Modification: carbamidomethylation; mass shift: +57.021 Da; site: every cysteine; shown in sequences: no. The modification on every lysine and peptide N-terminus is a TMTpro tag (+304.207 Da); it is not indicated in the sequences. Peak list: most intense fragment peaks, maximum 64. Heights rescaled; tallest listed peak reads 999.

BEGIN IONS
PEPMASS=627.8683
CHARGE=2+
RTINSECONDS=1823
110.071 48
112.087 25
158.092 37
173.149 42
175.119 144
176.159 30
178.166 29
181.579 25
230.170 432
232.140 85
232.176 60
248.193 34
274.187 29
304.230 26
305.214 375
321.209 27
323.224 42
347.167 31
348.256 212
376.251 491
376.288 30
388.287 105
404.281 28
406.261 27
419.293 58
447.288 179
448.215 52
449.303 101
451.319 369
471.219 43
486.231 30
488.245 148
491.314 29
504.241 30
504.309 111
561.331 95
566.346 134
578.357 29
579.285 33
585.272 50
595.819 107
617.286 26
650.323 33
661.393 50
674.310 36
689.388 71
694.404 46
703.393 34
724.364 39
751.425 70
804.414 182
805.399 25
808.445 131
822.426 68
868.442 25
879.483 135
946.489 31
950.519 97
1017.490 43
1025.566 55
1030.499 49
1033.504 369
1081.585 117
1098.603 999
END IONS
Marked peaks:
- y1, 451.319
- y2, 566.346
- y3, 694.404
- y4, 751.425
- y5, 808.445
- y6, 879.483
- b1, 376.251
- b2, 447.288
- b3, 504.309
- b4, 561.331
- b5, 689.388
- b6, 804.414
- a1, 348.256
- a2, 419.293
- a5, 661.393
- whole tag, 305.214
Hits:
  AAGGQDK, 99%
PTMs: only the fixed ones
Share of listed intensity explained: 40%
Cleavages seen: 6 of 6
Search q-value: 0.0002
Observed mass: 1253.722 Da
Residues the ladder does not order: none

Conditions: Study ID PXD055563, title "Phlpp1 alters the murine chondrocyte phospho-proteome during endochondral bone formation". Biological source: Mus musculus. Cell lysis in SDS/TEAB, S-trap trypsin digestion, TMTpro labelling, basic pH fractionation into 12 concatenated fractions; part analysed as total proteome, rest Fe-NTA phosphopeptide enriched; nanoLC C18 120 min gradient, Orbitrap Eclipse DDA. Conditions of this sample: material: chondrocytes; extract: total protein (unenriched); fraction: 02. The protease used was trypsin.